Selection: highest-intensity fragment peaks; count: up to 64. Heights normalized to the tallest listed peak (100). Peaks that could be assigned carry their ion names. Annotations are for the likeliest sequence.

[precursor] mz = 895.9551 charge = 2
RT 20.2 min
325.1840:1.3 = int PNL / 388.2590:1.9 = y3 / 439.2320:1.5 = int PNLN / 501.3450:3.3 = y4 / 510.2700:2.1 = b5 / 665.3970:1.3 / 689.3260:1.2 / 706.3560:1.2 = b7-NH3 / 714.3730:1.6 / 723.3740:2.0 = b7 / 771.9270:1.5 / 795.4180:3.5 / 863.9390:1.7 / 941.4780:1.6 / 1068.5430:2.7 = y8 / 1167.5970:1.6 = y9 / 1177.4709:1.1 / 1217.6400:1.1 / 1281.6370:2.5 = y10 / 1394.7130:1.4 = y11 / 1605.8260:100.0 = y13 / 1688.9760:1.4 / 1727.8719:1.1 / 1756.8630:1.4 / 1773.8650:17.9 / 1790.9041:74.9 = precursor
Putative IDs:
- GQPNLNVQM[Oxidation]EYLLQK (0.99)
Elemental formula: C78H127N21O25S
Calculated mass: 1789.9033 Da
Precursor mass error: -4.3 ppm
Share of listed intensity explained: 84%
Backbone bonds with an ion: 7 of 14
Protein match: Thyroid transcription factor 1-associated protein 26 (CCDC59, Q9P031)
Position in protein: 222-236
Organism: Homo sapiens
Observed mass: 1789.896 Da
Residues whose order the peaks leave open: G1-Q2, P3-N4, Q8-Y11, L13-K15

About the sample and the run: Species in the dataset: Caenorhabditis elegans and Homo sapiens. Sample conditions: strain: Flp-In T-REx 293 (HEK293-derived). Proteolysis was carried out with trypsin. The data come from timsTOF Pro.